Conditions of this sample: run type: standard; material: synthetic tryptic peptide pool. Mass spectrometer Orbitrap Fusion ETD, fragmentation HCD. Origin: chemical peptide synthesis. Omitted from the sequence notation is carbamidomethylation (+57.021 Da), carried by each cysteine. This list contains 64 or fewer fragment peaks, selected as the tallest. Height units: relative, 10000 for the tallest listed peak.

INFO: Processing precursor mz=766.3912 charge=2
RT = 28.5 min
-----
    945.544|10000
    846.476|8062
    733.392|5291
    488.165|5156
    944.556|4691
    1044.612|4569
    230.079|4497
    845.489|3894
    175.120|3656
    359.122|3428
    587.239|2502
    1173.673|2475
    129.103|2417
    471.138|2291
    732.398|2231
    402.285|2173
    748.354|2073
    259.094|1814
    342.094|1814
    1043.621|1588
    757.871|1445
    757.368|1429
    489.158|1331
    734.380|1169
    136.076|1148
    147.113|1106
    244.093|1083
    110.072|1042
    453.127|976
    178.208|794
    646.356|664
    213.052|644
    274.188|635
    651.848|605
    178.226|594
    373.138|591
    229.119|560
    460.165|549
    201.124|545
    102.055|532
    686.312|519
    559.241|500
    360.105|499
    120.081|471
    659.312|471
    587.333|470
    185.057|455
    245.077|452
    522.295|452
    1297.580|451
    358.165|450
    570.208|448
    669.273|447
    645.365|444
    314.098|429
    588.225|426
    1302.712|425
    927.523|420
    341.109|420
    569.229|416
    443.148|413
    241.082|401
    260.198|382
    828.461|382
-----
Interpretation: DNEEVVLSEN(deam)KVR (highly likely, 95%)
Mods: deamidation on N10
Elemental formula: C63H106N18O26
Monoisotopic mass: 1530.7526 Da
Error: +10.0 ppm
Intensity explained: 67%
Bonds covered: 10 of 12
Neutral mass: 1530.768 Da
Labelled peaks: 102.06 = imm E, 175.12 = y_1+, 201.12 = int LS, 213.05 = b_2-NH3+, 229.12 = int EV, 230.08 = b_2+, 241.08 = int EE-H2O, 244.09 = int NE, 245.08 = int EN(deam), 259.09 = int EE, 274.19 = y_2+, 341.11 = b_3-H2O+, 342.09 = b_3-NH3+, 358.17 = int EEV, 359.12 = b_3+, 373.14 = int NEE, 402.29 = y_3+, 460.17 = a_4+, 471.14 = b_4-NH3+, 488.17 = b_4+, 559.24 = a_5+, 569.23 = b_5-H2O+, 570.21 = b_5-NH3+, 587.24 = b_5+, 587.33 = y_10++, 646.36 = y_5+, 651.85 = y_11++, 669.27 = b_6-NH3+, 686.31 = b_6+, 733.39 = y_6+, 757.87 = precursor-NH3++, 828.46 = y_7-H2O+, 846.48 = y_7+, 927.52 = y_8-H2O+, 945.54 = y_8+, 1044.61 = y_9+, 1302.71 = y_11+